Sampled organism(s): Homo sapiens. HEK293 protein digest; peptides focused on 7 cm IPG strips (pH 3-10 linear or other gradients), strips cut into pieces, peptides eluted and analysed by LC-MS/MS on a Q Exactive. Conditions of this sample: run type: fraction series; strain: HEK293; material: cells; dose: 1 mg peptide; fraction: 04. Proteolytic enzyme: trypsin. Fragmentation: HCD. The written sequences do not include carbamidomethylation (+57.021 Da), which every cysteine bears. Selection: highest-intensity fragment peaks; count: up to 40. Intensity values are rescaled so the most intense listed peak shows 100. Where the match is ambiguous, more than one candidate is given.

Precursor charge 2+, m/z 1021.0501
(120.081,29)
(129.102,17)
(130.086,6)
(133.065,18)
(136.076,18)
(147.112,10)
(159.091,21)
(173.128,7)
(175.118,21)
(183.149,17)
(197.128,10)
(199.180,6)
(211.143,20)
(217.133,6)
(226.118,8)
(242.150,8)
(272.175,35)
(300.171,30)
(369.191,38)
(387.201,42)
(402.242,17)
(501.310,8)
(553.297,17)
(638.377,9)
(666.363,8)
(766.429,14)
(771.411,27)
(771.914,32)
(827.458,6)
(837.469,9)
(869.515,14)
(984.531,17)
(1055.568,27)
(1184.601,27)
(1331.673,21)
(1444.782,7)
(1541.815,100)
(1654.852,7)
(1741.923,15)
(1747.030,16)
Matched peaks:
mz,ion
175.12,y1 +R
402.24,y3 +LN
501.31,y4 +V
638.38,y5 +H
766.43,y6 +Q
837.47,y7 +A
984.53,y8 +F
1055.57,y9 +A
1184.60,y10 +E
1331.67,y11 +F
1444.78,y12 +L
1541.82,y13 +P
771.41,y13^2
1741.92,y15 +SL
300.17,b2 +WL
387.20,b3 +S
369.19,b3-H2O
272.18,a2
183.15,internal LP-CO
211.14,internal LP
120.08,F immonium
159.09,W immonium
771.91,y13^2 M+1
Top hit: WLSLPLFEAFAQHVLNR - near certain, 99%
Modified residues: none; Chemical formula: C98H145N25O23; Calculated monoisotopic mass: 2040.0945 Da; Explained intensity: 76%; Cleavages seen: 14 of 16; Observed mass: 2040.086 Da; Stretches of unproven order: W1-L2, L15-N16